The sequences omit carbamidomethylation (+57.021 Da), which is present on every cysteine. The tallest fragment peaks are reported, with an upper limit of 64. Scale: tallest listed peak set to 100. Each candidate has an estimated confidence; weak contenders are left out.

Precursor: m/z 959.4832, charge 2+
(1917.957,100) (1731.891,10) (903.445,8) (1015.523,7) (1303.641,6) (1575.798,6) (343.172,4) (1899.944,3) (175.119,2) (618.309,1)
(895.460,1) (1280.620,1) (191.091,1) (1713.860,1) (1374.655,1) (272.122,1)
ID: ADRPVVVYDGAQGWSAAR
Match confidence: probable
Molecular formula: C84H128N26O26
Calculated monoisotopic mass: 1916.9493 Da
Precursor mass error: +1.3 ppm
Share of listed intensity explained: 89%
Cleavages seen: 4 of 17
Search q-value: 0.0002
Protein: 3-mercaptopyruvate sulfurtransferase (sseA, A0ABY3YWZ4)
Observed mass: 1916.952 Da
Interpreted peaks: 175.119 (y_1); 343.172 (b_3); 903.445 (y_9); 1015.523 (b_9); 1575.798 (y_15); 1731.891 (y_16); 1917.957 (parent)

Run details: Derived from Streptomyces rimosus subsp. rimosus. Conditions of this sample: material: cells. Peptides were produced with trypsin as the protease. The mass spectrometer used for acquisition was Q Exactive HF. Note that fragments of known charge are reported as if singly charged.